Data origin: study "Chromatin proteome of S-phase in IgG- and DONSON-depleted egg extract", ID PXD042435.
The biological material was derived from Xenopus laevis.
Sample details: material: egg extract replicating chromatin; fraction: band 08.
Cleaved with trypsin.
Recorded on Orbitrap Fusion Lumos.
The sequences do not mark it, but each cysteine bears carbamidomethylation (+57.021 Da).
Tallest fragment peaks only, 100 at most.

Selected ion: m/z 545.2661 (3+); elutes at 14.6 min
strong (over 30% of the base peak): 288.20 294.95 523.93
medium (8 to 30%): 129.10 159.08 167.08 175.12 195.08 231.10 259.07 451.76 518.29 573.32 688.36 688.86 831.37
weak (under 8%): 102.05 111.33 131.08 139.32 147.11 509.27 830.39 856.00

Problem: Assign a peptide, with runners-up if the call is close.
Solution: [Gln->pyro-Glu]-QM[Oxidation]TEKDREVTEIR
Certainty: confident, 99%

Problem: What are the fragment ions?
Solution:
ion	m/z
y1	175.12
y2	288.20
y4	518.29
y7(2+)	451.76
y8(2+)	509.27
y9(2+)	573.32
y11(2+)	688.36
b2	259.07
b2-CH4SO	195.08
precursor-CH4SO(3+)	523.93
int TE	231.10
immonium E	102.05
y11(2+) iso1	688.86

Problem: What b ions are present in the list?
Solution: b2.

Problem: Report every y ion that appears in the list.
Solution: y1, y2, y4, y7, y8, y9 and y11.

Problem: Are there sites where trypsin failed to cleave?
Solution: Yes, 2: after K5 and R7.

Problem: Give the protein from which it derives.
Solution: Lamin-B3 (lmnb3.L, P10999), residues 336 to 348 (shared; other genes: 2).